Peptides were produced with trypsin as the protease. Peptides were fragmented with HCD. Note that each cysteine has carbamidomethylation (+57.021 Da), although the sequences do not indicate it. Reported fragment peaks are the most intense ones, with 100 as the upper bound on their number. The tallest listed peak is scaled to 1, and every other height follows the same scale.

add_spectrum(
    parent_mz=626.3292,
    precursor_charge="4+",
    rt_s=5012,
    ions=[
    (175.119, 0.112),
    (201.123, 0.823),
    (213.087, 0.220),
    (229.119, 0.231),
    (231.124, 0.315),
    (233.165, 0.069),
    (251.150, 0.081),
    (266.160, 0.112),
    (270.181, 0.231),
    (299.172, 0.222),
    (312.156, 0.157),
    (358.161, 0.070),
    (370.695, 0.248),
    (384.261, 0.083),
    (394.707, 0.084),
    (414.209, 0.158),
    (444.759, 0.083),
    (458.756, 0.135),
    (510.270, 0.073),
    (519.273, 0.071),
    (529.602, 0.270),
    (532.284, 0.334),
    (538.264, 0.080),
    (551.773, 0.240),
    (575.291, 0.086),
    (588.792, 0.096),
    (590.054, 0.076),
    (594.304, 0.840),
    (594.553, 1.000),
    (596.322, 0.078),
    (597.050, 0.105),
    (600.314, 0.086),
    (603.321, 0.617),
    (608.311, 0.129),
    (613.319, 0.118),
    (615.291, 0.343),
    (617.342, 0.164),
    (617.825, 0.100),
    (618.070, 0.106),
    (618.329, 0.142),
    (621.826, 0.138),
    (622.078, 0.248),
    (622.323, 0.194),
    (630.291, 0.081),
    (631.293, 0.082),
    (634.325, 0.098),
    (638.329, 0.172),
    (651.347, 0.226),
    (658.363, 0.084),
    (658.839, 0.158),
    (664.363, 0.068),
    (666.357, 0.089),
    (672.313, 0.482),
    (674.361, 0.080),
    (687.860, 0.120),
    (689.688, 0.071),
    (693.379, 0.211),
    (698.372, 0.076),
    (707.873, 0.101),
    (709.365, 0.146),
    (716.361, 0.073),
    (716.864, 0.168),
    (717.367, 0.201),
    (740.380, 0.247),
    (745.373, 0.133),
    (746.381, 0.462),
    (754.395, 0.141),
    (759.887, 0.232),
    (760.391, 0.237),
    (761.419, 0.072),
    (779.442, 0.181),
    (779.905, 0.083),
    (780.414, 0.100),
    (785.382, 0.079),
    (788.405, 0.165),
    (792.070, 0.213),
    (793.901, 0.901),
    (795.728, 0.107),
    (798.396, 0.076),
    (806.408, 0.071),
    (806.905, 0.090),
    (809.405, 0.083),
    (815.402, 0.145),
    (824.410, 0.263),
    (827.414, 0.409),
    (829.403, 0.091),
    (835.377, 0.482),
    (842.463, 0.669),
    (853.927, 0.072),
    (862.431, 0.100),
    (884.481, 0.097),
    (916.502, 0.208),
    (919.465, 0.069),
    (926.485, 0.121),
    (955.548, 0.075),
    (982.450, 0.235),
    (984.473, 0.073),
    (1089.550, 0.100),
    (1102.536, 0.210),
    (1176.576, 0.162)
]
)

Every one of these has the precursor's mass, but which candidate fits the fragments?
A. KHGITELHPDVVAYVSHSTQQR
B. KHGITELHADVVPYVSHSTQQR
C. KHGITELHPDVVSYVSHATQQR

C (KHGITELHPDVVSYVSHATQQR).

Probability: 0.99
What each peak is:
175.12  y1 +R
532.28  y4 +TQQ
603.32  y5 +A
740.38  y6 +H
370.70  y6^2+
827.41  y7 +S
414.21  y7^2+
926.49  y8 +V
1089.55  y9 +Y
1176.58  y10 +S
588.79  y10^2+
638.33  y11^2+ +V
687.86  y12^2+ +V
745.37  y13^2+ +D
793.90  y14^2+ +P
529.60  y14^3+
862.43  y15^2+ +H
575.29  y15^3+
689.69  y18^3+ +TEL
746.38  y20^3+ +GI
792.07  y21^3+ +H
594.30  y21^4+
266.16  b2 +KH
666.36  b6
779.44  b7 +L
916.50  b8 +H
458.76  b8^2+
809.41  y7-H2O
785.38  y14-NH3^2+
698.37  b13-H2O^2+
779.91  b14-H2O^2+
621.83  parent-H2O^4+
622.08  parent-NH3^4+
312.16  internal PDV
594.55  y21^4+ isotope
622.32  parent-NH3^4+ isotope
780.41  b14-H2O^2+ isotope